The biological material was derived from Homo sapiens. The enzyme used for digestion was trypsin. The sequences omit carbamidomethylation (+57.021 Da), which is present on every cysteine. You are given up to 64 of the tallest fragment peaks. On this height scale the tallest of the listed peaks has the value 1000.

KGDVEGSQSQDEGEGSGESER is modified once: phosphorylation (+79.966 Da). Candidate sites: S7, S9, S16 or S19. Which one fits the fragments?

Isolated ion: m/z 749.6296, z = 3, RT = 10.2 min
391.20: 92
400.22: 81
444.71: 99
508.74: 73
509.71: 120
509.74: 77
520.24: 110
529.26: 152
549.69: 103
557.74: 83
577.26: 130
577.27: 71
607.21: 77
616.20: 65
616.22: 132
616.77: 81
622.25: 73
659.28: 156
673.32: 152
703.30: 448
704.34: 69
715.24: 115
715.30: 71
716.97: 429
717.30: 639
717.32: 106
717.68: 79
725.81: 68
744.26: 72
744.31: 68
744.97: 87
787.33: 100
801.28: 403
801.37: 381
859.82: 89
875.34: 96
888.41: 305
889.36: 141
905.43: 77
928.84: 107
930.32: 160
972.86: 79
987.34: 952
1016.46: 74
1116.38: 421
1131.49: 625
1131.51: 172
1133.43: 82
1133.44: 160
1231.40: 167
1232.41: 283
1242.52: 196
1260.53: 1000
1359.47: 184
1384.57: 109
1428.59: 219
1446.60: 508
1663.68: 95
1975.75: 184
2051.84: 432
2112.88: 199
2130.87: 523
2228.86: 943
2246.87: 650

Supporting ion data: y4 at 520.24, y5 at 577.26 and b18^2 at 928.84. Fit: S16, not S19. Agreement with y9 at 987.34, b11 at 1131.49 and b12 at 1260.53 is found for S16 but not for S9. Fits S16, not S7: y9 at 987.34, b11 at 1131.49 and b12 at 1260.53. Localized to S16: KGDVEGSQSQDEGEGS(+79.97)GESER.

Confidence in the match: 99%
Peak annotations: y3 (391.20), b4 (400.22), b9^2 (444.71), b10^2 (508.74), y10-H3PO4^2 (509.71), y4 (520.24), b5 (529.26), y10-H2O^2 (549.69), b11-NH3^2 (557.74), y5 (577.26), y11-H2O^2 (607.21), y11^2 (616.22), b12-NH3^2 (622.25), b13^2 (659.28), b7 (673.32), y7-H3PO4 (703.30), y13-NH3^2 (715.24), precursor-H3PO4^3 (716.97), precursor-H3PO4^3 isotope (717.30), y6 (744.26), y7 (801.28), b8 (801.37), y16^2 (859.82), y17-H3PO4^2 (875.34), b9 (888.41), y9-H3PO4 (889.36), b18^2 (928.84), y8 (930.32), y9 (987.34), b10 (1016.46), y10 (1116.38), b11 (1131.49), y11-H3PO4 (1133.44), y11 (1231.40), b12-H2O (1242.52), b12 (1260.53), y12 (1359.47), b14-H2O (1428.59), b14 (1446.60), precursor (2246.87)